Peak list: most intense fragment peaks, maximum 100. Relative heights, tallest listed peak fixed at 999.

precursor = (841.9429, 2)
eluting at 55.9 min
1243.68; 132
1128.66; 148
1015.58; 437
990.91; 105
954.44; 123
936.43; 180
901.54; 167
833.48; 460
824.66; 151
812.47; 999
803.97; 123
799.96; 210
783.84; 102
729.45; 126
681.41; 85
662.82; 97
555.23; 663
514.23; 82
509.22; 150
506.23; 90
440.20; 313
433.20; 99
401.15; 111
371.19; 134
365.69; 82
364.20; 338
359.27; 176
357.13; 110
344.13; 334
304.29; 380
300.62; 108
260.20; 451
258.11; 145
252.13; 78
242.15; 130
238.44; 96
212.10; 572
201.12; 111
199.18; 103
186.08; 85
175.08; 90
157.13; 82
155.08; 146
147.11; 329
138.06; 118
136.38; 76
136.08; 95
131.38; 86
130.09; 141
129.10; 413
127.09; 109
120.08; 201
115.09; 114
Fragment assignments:
* 147.11 = y1+ +K
* 260.20 = y2+ +L
* 359.27 = y3+ +V
* 729.45 = y6+ +LQE
* 901.54 = y8+ +TA
* 1015.58 = y9+ +N
* 1128.66 = y10+ +I
* 1243.68 = y11+ +D
* 155.08 = b2+ +PG
* 212.10 = b3+ +G
* 440.20 = b5+ +PM
* 555.23 = b6+ +D
* 954.44 = b10+
* 129.10 = y1-H2O+
* 130.09 = y1-NH3+
* 936.43 = b10-H2O+
* 127.09 = a2+
* 344.13 = int. PMD
* 371.19 = int. LQE
* 401.15 = int. GPMD
Possible sequences:
  PGGPMDINTALQEVLK: very high
Elemental formula: C73H123N19O24S
Error: +0.2 ppm
Share of listed intensity explained: 49%
Cleavages seen: 10 of 15
From protein: 40S ribosomal protein S12 (A0A913WST4)
Location: 14-29
Organism: Exaiptasia diaphana

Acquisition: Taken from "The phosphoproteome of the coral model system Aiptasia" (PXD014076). Organism of origin: Exaiptasia diaphana. Sample conditions: material: whole anemones; extract: TiO2 phosphopeptide enrichment after high pH fractionation. The peptides come from proteins digested with trypsin. MS/MS fragmentation: HCD.